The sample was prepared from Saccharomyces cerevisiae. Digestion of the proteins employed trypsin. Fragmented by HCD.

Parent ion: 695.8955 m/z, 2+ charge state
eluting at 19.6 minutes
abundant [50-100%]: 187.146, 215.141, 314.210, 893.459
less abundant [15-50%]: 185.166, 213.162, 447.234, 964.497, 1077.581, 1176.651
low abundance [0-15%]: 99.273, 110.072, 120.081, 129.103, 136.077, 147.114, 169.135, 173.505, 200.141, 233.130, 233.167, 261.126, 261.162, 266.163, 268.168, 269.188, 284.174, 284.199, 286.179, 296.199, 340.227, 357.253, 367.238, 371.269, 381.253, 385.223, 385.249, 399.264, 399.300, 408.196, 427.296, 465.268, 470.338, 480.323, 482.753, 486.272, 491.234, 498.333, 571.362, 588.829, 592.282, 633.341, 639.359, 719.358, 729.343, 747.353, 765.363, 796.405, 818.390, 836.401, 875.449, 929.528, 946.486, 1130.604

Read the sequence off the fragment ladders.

The uncharged mass of the precursor at m/z 695.8955 (2+) is 1389.776 Da.

y ladder as read from the C-terminus, with water plus a proton (19.018) as the base:
y1 147.114: +128.096 = K
y2 284.174: +137.060 = H
y3 385.223: +101.049 = T
y4 486.272: +101.049 = T
y5 633.341: +147.069 = F
y6 796.405: +163.064 = Y
y7 893.459: +97.054 = P
y8 964.497: +71.038 = A
y9 1077.581: +113.084 = L/I
y10 1176.651: +99.070 = V
Between the last y ion and the whole peptide (MH+): 214.13 = a gap that fits L/I + T (order open)

b series from the N-terminal end, starting value H+ (1.007):
b2 215.141: +214.134 = a gap that fits L/I + T (order open)
b3 314.210: +99.069 = V
b4 427.296: +113.086 = L/I
b5 498.333: +71.037 = A

The steps fix <gap 214.134>VLAPYFTTHK, where a mass stands for residues that they leave open. Any L could be I.

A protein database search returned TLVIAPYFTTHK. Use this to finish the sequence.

214.134: TL, 214.132 by calculation
The peptide's calculated mass is 1389.766 Da.

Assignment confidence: firm, 99%
Ions assigned: {"215.141": "b2", "893.459": "y7", "187.146": "a2", "314.210": "b3", "964.497": "y8", "1077.581": "y9", "447.234": "y7^2", "1176.651": "y10", "213.162": "int. LV", "185.166": "int. LV-CO", "482.753": "y8^2", "427.296": "b4", "284.174": "y2", "633.341": "y5", "486.272": "y4", "385.223": "y3", "796.405": "y6", "284.199": "int. VIA", "747.353": "int. PYFTTH", "875.449": "y7-H2O", "946.486": "y8-H2O", "381.253": "int. VIAP", "120.081": "immonium F", "266.163": "y2-H2O", "498.333": "b5", "399.300": "a4", "480.323": "b5-H2O", "470.338": "a5", "136.077": "immonium Y", "296.199": "b3-H2O", "147.114": "y1", "261.126": "int. PY", "233.130": "int. PY-CO", "408.196": "int. PYF", "129.103": "y1-H2O", "110.072": "immonium H", "588.829": "y10^2"}